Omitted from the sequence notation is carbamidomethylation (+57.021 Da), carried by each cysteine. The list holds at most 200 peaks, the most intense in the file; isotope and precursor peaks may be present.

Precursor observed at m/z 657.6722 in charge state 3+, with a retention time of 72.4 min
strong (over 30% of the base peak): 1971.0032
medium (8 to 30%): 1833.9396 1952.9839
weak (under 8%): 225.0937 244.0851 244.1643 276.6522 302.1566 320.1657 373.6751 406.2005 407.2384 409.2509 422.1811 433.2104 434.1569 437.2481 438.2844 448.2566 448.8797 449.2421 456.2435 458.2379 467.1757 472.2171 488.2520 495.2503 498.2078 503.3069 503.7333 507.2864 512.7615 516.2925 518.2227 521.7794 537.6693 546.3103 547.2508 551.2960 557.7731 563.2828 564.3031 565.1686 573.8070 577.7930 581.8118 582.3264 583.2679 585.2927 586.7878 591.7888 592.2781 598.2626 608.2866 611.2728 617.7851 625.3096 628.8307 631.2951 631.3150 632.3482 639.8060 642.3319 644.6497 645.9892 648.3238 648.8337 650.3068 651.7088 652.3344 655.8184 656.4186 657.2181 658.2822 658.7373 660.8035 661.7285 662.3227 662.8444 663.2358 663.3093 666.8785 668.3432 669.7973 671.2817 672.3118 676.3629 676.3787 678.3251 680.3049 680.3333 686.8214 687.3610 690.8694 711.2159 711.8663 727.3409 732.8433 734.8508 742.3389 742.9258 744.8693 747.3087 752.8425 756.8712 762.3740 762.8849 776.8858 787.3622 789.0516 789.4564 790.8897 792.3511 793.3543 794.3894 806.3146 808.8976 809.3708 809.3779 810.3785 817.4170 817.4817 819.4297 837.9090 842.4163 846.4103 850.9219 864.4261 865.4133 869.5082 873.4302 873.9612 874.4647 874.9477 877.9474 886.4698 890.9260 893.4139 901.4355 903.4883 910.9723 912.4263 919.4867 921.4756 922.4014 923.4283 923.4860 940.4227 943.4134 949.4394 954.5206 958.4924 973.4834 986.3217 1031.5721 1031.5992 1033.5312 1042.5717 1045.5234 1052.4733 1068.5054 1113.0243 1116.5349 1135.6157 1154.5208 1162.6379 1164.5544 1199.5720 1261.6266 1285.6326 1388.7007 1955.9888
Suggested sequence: HSLVNEEMKNIIDGFPK
Match probability: 0.99
Molecular formula: C87H139N23O27S | Mass error: +0.8 ppm | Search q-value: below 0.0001 | Source protein: Citrate synthase (SAMN05444388_103357, A0A1M5L6G4) | Location: 110-126 | Species: Flavobacterium johnsoniae
Peak annotations: 225.0937 -> b2 | 244.1643 -> y2 | 320.1657 -> b3-18 | 433.2104 -> int(IDGF) | 437.2481 -> b4 | 448.2566 -> y4 | 456.2435 -> int(LVNE) | 507.2864 -> y9-18^2 | 516.2925 -> y9^2 | 551.2960 -> b5 | 563.2828 -> y5 | 581.8118 -> y10^2 | 583.2679 -> b10-17^2 | 591.7888 -> b10^2 | 639.8060 -> b11-17^2 | 648.3238 -> b11^2 | 662.3227 -> b6-18 | 663.3093 -> b6-17 | 676.3629 -> y6 | 680.3333 -> b6 | 762.3740 -> b13^2 | 789.4564 -> y7 | 790.8897 -> b14^2 | 792.3511 -> b7-17 | 808.8976 -> y14-17^2 | 809.3779 -> b7 | 817.4170 -> y14^2 | 864.4261 -> b15^2 | 873.9612 -> y15^2 | 874.4647 -> y15^2 13C | 886.4698 -> y8-17 | 903.4883 -> y8 | 912.4263 -> a8 | 922.4014 -> b8-18 | 940.4227 -> b8 | 1031.5992 -> y9 | 1068.5054 -> b9 | 1162.6379 -> y10 | 1164.5544 -> b10-18 | 1833.9396 -> y16 | 1971.0032 -> prec

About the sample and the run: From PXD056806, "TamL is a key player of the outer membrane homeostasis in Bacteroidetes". Sample: Flavobacterium johnsoniae. Sample conditions: medium: CYE medium. Digestion enzyme: trypsin. These spectra were measured on timsTOF Pro.